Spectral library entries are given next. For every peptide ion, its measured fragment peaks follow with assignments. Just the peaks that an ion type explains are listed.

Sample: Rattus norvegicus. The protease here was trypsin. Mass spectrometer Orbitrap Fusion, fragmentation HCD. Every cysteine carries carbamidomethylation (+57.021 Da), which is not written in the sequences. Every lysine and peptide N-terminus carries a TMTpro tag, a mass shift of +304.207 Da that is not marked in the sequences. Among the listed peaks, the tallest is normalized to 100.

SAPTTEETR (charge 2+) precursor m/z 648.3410
[158.092,15] = y1-NH3
[175.119,45] = y1
[199.107,4] = PT internal
[213.087,4] = TE-H2O internal
[231.097,8] = TE internal
[259.140,16] = y2-NH3
[276.166,100] = y2
[305.214,8] = whole tag
[360.140,4] = TEE internal
[387.198,4] = y3-H2O
[392.246,35] = b1
[405.209,22] = y3
[429.197,8] = PTTE internal
[435.288,8] = a2
[445.272,7] = b2-H2O
[463.283,46] = b2
[534.251,5] = y4
[558.240,8] = PTTEE internal
[635.298,6] = y5
[639.335,8] = parent-H2O++
[643.373,4] = b4-H2O
[661.383,14] = b4
[744.421,5] = b5-H2O
[762.431,10] = b5
[816.372,7] = y7-NH3
[833.399,29] = y7
[863.478,4] = a6
[891.474,13] = b6
[904.436,13] = y8
[992.521,4] = a7
[1020.515,15] = b7
Confidence in the match: 99%

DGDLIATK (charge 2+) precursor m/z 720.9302
[305.214,50] = whole tag
[420.241,39] = b1
[451.319,100] = y1
[552.367,34] = y2
[592.289,52] = b3
[623.404,35] = y3
[705.373,37] = b4
[736.489,7] = y4
[790.460,8] = a5
[818.457,24] = b5
[849.572,8] = y5
[889.493,11] = b6
Confidence in the match: 99%

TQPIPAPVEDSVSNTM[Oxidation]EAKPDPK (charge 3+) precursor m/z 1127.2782
[169.097,2] = PA internal
[169.133,3] = PV-CO internal
[197.128,2] = PV internal
[266.149,2] = PAP internal
[305.214,16] = whole tag
[326.170,4] = PVE internal
[339.202,2] = QPI internal
[365.218,3] = PAPV internal
[378.266,3] = a1
[406.261,21] = b1
[441.197,6] = PVED internal
[451.319,11] = y1
[494.260,3] = PAPVE internal
[506.325,6] = a2
[516.309,7] = b2-H2O
[528.229,2] = PVEDS internal
[534.320,41] = b2
[548.372,100] = y2
[596.879,4] = y5++
[609.286,5] = PAPVED internal
[627.297,2] = PVEDSV internal
[631.372,11] = b3
[632.399,3] = y6++
[645.387,3] = y3-H2O
[663.397,2] = y3
[716.426,3] = AKPD internal
[716.461,24] = a4
[744.456,51] = b4
[760.451,28] = y4
[884.551,3] = a6
[912.545,15] = b6
[1105.945,2] = parent-CH4SO+++
[1108.667,3] = b8
[1192.753,3] = y5
[1310.689,2] = b19++
Confidence in the match: 99%